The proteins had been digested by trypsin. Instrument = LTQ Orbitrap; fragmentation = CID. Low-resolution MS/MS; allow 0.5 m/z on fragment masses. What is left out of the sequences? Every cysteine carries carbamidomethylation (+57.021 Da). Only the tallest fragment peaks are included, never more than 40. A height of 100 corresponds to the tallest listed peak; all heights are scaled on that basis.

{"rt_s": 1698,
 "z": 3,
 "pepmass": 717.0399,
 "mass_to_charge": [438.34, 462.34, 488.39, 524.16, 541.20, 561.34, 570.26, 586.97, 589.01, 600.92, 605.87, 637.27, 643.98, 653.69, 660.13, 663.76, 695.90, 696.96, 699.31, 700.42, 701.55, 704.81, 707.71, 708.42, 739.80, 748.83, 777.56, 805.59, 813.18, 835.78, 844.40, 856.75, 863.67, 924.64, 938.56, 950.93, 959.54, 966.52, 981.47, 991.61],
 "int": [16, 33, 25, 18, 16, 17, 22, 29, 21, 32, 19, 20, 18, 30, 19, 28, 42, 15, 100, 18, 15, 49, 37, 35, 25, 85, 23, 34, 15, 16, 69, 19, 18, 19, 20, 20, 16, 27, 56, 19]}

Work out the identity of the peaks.
ion	m/z
y14^2	748.83
b16^2	844.40
y9	981.47
y15^2	805.59
y4	462.34
b6	653.69
y7	777.56
y8	924.64
y12^2	643.98
b8	863.67
y5	561.34
b18^2	959.54
b16-H2O^2 or a8	835.78

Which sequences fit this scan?
KIALNIPIM[Oxidation]SAGM[Oxidation]DTVTEGR
Certainty: firm, 99%

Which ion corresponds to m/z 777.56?
That's y7 at m/z 777.56, in other words the last 7 residues (DTVTEGR), charge 1+.